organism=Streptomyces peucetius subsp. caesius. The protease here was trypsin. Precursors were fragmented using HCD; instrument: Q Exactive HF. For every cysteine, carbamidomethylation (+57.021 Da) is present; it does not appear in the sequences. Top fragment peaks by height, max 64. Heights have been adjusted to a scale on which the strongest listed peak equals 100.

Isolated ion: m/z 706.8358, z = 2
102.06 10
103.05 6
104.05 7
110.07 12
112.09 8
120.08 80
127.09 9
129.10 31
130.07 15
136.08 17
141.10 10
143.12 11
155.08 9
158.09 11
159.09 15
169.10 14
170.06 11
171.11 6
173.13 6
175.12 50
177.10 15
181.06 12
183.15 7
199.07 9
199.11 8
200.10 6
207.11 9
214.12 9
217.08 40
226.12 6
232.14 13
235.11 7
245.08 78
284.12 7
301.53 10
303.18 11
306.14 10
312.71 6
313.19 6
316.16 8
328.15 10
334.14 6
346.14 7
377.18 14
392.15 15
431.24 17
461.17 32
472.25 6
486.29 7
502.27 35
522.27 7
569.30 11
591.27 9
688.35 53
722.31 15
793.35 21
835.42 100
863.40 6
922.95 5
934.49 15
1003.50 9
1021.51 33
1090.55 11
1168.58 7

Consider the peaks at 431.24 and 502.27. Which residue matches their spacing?
With a residue mass of 71.04, alanine (A) matches the gap of 71.03.

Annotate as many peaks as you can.
| m/z | ion |
|---|---|
| 175.12 | y1 +R |
| 232.14 | y2 +G |
| 303.18 | y3 +A |
| 431.24 | y4 +Q |
| 502.27 | y5 +A |
| 688.35 | y6 +W |
| 835.42 | y7 +F |
| 934.49 | y8 +V |
| 1021.51 | y9 +S |
| 1168.58 | y10 +F |
| 245.08 | b2 +DE |
| 392.15 | b3 +F |
| 158.09 | y1-NH3 |
| 1003.50 | y9-H2O |
| 461.17 | b4-H2O |
| 217.08 | a2 |
| 200.10 | internal-AQ |
| 207.11 | internal-FS-CO |
| 235.11 | internal-FS |
| 102.06 | immonium E |
| 112.09 | immonium R-NH3 |
| 120.08 | immonium F |
| 159.09 | immonium W |

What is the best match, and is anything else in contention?
DEFSVFWAQAGR
Confidence: near certain, 99%

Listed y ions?
y1, y2, y3, y4, y5, y6, y7, y8, y9 and y10.

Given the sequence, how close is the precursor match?
Expected m/z 706.8333; deviation +3.5 ppm.

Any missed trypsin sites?
None present.